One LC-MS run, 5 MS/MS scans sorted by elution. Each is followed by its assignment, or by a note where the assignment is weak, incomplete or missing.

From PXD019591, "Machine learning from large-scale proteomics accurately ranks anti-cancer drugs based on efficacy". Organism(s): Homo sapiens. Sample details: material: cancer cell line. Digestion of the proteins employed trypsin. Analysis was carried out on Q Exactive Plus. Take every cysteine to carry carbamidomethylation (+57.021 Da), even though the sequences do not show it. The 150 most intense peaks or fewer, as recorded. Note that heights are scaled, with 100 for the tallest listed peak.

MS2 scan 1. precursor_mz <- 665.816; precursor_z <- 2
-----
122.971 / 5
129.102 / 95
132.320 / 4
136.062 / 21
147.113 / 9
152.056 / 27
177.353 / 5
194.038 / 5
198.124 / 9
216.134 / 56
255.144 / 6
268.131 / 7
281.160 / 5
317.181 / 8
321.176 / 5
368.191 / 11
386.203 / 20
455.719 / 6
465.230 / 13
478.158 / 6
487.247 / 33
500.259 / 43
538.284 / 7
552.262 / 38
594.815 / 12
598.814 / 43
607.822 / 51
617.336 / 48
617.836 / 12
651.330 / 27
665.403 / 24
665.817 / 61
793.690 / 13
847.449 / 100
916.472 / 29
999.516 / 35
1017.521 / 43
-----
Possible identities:
1. SKTS[Phospho]PVVSGSSSK: near certain
Intensity explained: 63%
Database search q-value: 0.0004
Taxon: Homo sapiens
Precursor neutral mass: 1329.617 Da
Annotation:
  129.102 y1-H2O
  147.113 y1
  198.124 b2-H2O
  216.134 b2
  317.181 b3
  321.176 y3
  386.203 b4-H3PO4
  465.230 y5
  500.259 b11-H3PO4^2
  552.262 y6
  651.330 y7
  665.817 parent^2
  847.449 y9
  916.472 y10-H3PO4
  999.516 b11-H3PO4
  1017.521 y11-H3PO4

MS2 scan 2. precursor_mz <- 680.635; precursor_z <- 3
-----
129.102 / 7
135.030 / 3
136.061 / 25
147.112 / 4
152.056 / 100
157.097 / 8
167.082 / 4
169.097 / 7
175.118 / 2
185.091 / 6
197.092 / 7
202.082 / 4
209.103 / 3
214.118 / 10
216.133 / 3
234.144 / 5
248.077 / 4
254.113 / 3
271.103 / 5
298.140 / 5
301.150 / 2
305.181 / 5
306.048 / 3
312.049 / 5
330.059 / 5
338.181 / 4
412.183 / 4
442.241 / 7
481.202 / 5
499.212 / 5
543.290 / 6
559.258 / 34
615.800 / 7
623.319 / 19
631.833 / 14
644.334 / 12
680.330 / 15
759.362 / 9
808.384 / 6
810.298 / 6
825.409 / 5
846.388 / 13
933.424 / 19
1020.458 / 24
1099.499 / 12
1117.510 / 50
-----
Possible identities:
1. VNSNS[Phospho]LDLPSSSDTTHASK: very likely
2. VNS[Phospho]NSLDLPSSSDTTHASK: long shot
Intensity explained: 53%
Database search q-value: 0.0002
Taxon: Homo sapiens
Precursor neutral mass: 2038.883 Da
Annotation, taking the likeliest candidate:
  129.102 y1-H2O
  147.112 y1
  157.097 int. PS-CO
  167.082 int. PS-H2O
  185.091 int. PS
  197.092 b2-NH3
  202.082 int. NS
  209.103 int. HA
  214.118 b2
  216.133 y2-H2O
  234.144 y2
  301.150 b3
  305.181 y3
  442.241 y4
  543.290 y5
  559.258 y11^2
  615.800 y12^2
  644.334 y6
  759.362 y7
  810.298 b7
  825.409 b8-H3PO4
  846.388 y8
  933.424 y9
  1020.458 y10
  1099.499 y11-H2O
  1117.510 y11

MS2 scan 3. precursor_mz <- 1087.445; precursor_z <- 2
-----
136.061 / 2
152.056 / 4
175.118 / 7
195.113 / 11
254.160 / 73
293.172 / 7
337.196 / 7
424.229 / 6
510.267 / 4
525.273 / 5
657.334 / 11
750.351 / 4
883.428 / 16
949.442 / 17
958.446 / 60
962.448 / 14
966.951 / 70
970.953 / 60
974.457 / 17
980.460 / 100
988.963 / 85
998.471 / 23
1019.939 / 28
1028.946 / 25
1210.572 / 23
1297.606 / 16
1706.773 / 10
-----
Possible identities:
1. RPTS[Phospho]TSS[Phospho]SPETPEFSTFR: long shot
2. RPT[Phospho]STSS[Phospho]SPETPEFSTFR: long shot
3. RPTSTS[Phospho]S[Phospho]SPETPEFSTFR: long shot
4. RPTST[Phospho]SS[Phospho]SPETPEFSTFR: long shot
Precursor neutral mass: 2172.875 Da
Annotation, taking the likeliest candidate:
  175.118 y1
  254.160 b2
  337.196 b3-H2O
  424.229 b4-H3PO4
  510.267 y4
  525.273 b5-H3PO4
  657.334 y5
  883.428 y7
  1210.572 y10
  1297.606 y11

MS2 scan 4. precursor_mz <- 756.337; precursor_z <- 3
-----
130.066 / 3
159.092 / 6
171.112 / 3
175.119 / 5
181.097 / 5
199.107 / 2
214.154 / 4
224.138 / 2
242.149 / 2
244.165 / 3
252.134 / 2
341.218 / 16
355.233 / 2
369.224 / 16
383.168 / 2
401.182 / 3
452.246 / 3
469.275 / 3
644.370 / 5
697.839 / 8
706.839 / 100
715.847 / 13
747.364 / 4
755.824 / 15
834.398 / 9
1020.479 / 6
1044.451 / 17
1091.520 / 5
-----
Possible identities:
1. QTLS[Phospho]PDQQPTAWSYDQPPK: likely
2. QT[Phospho]LSPDQQPTAWSYDQPPK: long shot
Taxon: Homo sapiens
Precursor neutral mass: 2265.989 Da
Annotation, taking the likeliest candidate:
  159.092 W immonium
  171.112 y3^2
  244.165 y2
  341.218 y3
  452.246 y4-NH3
  469.275 y4
  747.364 y6
  834.398 y7
  1020.479 y8
  1091.520 y9

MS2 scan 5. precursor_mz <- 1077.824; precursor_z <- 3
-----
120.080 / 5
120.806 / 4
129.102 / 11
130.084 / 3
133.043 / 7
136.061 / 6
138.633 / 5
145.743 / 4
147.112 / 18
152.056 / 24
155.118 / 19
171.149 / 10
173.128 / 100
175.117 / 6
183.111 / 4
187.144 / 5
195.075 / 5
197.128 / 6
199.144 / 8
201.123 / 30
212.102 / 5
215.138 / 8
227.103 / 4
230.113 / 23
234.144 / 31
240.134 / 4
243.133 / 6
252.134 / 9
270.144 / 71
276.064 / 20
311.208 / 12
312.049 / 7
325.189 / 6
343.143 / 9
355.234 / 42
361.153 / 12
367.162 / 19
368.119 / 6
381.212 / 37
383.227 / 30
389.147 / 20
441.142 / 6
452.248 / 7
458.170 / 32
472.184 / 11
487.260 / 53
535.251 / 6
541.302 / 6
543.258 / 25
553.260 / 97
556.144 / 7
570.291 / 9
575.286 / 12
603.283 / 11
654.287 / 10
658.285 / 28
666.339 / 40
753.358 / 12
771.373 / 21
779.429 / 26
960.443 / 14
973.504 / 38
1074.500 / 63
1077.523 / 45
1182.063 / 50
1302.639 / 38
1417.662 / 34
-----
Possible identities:
1. TVS[Phospho]LCDITITQMLEEDSNQGHLIGDFSK: very likely
Intensity explained: 69%
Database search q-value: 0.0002
Taxon: Homo sapiens
Precursor neutral mass: 3230.450 Da
Annotation:
  120.080 F immonium
  129.102 y1-H2O
  130.084 y1-NH3
  133.043 C(cam) immonium
  147.112 y1
  173.128 a2
  183.111 b2-H2O
  187.144 int. IT-CO
  197.128 int. IT-H2O
  201.123 b2
  212.102 int. TQ-H2O
  215.138 int. IT
  230.113 int. TQ
  234.144 y2
  243.133 int. LE
  270.144 b3-H3PO4
  276.064 int. CD
  343.143 int. TQM-H2O
  361.153 int. TQM
  368.119 b3
  381.212 y3
  383.227 b4-H3PO4
  389.147 int. LCD
  487.260 y9^2
  535.251 y5-H2O
  543.258 b5-H3PO4
  553.260 y5
  556.144 int. S[Phospho]LCD
  658.285 b6-H3PO4
  666.339 y6
  771.373 b7-H3PO4
  779.429 y7
  960.443 y17^2
  973.504 y9
  1182.063 y21^2
  1302.639 y12
  1417.662 y13